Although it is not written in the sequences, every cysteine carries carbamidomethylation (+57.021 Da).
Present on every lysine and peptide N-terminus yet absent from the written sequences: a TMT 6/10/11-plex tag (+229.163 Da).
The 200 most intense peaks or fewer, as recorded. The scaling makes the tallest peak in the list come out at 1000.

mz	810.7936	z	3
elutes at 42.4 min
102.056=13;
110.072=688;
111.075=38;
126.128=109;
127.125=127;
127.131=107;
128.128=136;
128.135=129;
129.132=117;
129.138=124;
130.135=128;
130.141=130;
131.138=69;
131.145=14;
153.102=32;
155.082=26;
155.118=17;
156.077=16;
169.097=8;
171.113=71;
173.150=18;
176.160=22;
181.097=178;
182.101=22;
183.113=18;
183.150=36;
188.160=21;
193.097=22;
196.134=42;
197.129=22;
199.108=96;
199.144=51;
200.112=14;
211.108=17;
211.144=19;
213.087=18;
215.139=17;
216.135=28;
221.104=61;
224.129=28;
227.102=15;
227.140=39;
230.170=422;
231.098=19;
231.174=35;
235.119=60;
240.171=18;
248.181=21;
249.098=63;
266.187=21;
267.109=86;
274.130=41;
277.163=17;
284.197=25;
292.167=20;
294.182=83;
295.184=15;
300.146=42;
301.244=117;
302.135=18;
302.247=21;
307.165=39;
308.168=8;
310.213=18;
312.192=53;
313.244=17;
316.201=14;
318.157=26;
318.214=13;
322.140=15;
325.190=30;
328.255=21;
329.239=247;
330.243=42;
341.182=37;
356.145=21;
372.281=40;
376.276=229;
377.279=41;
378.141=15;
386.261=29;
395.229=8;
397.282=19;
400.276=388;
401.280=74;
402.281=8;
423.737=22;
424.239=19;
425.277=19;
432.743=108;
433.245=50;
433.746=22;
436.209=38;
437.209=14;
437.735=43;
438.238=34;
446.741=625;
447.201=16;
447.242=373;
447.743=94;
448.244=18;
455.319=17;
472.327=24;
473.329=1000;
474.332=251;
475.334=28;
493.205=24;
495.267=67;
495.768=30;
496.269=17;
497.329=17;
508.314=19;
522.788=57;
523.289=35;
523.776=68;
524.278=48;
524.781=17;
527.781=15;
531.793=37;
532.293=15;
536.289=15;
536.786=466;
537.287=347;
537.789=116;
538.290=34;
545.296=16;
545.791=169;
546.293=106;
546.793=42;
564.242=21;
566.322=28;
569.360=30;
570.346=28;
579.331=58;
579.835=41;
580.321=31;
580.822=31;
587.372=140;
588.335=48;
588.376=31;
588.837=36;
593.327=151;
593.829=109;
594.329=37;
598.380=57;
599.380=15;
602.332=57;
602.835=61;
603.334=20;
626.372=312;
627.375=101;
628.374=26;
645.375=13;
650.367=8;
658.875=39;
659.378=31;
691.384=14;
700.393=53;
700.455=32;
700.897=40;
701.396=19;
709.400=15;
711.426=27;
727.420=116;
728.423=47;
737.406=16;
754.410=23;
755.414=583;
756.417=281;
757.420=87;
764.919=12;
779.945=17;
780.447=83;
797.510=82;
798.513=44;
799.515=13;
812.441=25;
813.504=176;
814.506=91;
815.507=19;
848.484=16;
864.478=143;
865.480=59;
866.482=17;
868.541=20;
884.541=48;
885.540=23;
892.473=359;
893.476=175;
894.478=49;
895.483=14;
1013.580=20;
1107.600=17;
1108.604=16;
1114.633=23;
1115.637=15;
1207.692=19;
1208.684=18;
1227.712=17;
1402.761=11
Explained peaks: y1 +K (376.276), y2 +P (473.329), y3 +N (587.372), y4 +L (700.455), y5 +P[Oxidation] (813.504), y6 +A (884.541), y7 +E (1013.580), y8 +T (1114.633), y9 +L (1227.712), b1 +V (329.239), b2 +A (400.276), b3 +P (497.329), b4 +E (626.372), b5 +E (755.414), b6 +H (892.473), b6^2 (446.741), b7^2 +P (495.267), b8^2 +T (545.791), b9^2 +L (602.332), b10^2 +L (658.875), b11^2 +T (709.400), y2-H2O (455.319), y3-H2O (569.360), y3-NH3 (570.346), b5-H2O (737.406), b6-H2O^2 (437.735), b8-H2O^2 (536.786), b9-H2O^2 (593.327), b11-H2O^2 (700.393), b12-H2O^2 (764.919), a1 (301.244), a2 (372.281), a4 (598.380), a5 (727.420), a6 (864.478), internal-AP (169.097), internal-PT-CO (171.113), internal-PT-H2O (181.097), internal-TL-H2O (197.129), internal-PT (199.108), internal-P[Oxidation]L-CO (199.144), internal-TE-H2O (213.087), internal-TL (215.139), internal-PE (227.102), internal-P[Oxidation]L (227.140), internal-TE (231.098), internal-HP (235.119), internal-EH-H2O (249.098), internal-EH (267.109), internal-PTL-H2O (294.182), internal-TEA (302.135), internal-PTL (312.192), internal-LNP (325.190), internal-P[Oxidation]LN (341.182), internal-PEE (356.145), internal-PTLL (425.277), internal-P[Oxidation]LNP (438.238), internal-PEEH (493.205), imm(E) (102.056), imm(H) (110.072), cleaved tag (230.170), tag reporter (126.128), tag reporter (127.125), tag reporter (127.131), tag reporter (128.128), tag reporter (128.135), tag reporter (129.132), tag reporter (129.138), tag reporter (130.135), tag reporter (130.141), tag reporter (131.138), tag reporter (131.145), imm(H) M+1 (111.075), internal-PT-H2O M+1 (182.101), internal-PT M+1 (200.112), cleaved tag M+1 (231.174), internal-PTL-H2O M+1 (295.184), a1 M+1 (302.247), b1 M+1 (330.243), y1 M+1 (377.279), b2 M+1 (401.280), b2 M+2 (402.281), b6^2 M+1 (447.242), b6^2 M+2 (447.743), b6^2 M+3 (448.244), y2 M+1 (474.332), y2 M+2 (475.334), b7^2 M+1 (495.768), b7^2 M+2 (496.269), b8-H2O^2 M+1 (537.287), b8-H2O^2 M+2 (537.789), b8-H2O^2 M+3 (538.290), b8^2 M+1 (546.293), b8^2 M+2 (546.793), y3 M+1 (588.376), b9-H2O^2 M+1 (593.829), b9-H2O^2 M+2 (594.329), a4 M+1 (599.380), b9^2 M+1 (602.835), b9^2 M+2 (603.334), b4 M+1 (627.375), b4 M+2 (628.374), b10^2 M+1 (659.378), b11-H2O^2 M+1 (700.897), b11-H2O^2 M+2 (701.396), a5 M+1 (728.423), b5 M+1 (756.417), b5 M+2 (757.420), y5 M+1 (814.506), y5 M+2 (815.507), a6 M+1 (865.480), a6 M+2 (866.482), y6 M+1 (885.540), b6 M+1 (893.476), b6 M+2 (894.478), b6 M+3 (895.483), y8 M+1 (1115.637)
Call: VAPEEHPTLLTEAP[Oxidation]LNPK [75%] / something unlisted [25%]
Measured neutral mass: 2429.359 Da

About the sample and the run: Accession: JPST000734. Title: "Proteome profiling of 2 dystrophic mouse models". The sample under study is from Mus musculus. Experimental condition: strain: C57BL/6 background; material: tibialis anterior muscle; health: mixed: healthy and Duchenne muscular dystrophy models; time: 16 weeks of age; multiplexed genotypes: wild type, mdx, mdx52 (3 mice each); fraction: IEF fraction 63. Enzymatic digestion was performed using trypsin. Tandem mass spectra were obtained on Q Exactive by means of HCD fragmentation.